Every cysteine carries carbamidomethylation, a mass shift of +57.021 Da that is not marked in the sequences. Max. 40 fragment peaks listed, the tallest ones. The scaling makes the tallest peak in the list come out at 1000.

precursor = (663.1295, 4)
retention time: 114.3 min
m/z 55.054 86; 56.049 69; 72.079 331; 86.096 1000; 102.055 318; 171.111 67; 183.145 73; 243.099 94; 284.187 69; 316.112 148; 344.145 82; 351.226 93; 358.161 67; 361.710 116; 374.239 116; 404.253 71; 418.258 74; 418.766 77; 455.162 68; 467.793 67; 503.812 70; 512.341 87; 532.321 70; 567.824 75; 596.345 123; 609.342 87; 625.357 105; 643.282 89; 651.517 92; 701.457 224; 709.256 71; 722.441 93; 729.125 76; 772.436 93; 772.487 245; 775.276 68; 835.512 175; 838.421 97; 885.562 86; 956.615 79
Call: NQRPLLIVAEDVESEALATLIINK
P(correct): 90%
Calculated mass: 2648.4749 Da
Error: +5.3 ppm
Intensity explained: 67%
Backbone bonds with an ion: 10 of 23
Protein match: Chaperonin CPN60-2 (L484_015157, W9SB24)
Location: 274-297
Neutral mass: 2648.489 Da
Order taken from the database: N1-L5, A9-D11, V12-E15, T19-I21, I22-K24
Marked peaks: immonium V at 72.079, immonium L/I at 86.096, immonium E at 102.055, int. VA at 171.111, int. AED at 316.112, int. EDV at 344.145, y6^2 at 351.226, y3 at 374.239, b7^2 at 418.258, b8^2 at 467.793, b5 at 609.342, b11^2 at 625.357, y6 at 701.457, b6 at 722.441, y7 at 772.487, b7 at 835.512, b15-H2O^2 at 838.421, y8 at 885.562, y9 at 956.615

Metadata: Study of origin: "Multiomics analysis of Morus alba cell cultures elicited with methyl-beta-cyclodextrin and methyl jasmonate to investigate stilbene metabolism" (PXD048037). Origin (species): Morus alba. Recorded for this sample: material: suspension culture cells; extract: total protein, phenol extraction, tryptic digest; time: 72 h. Enzymatic digestion was performed using trypsin. Fragmentation by CID; spectra measured on 6550 iFunnel Q-TOF LC/MS.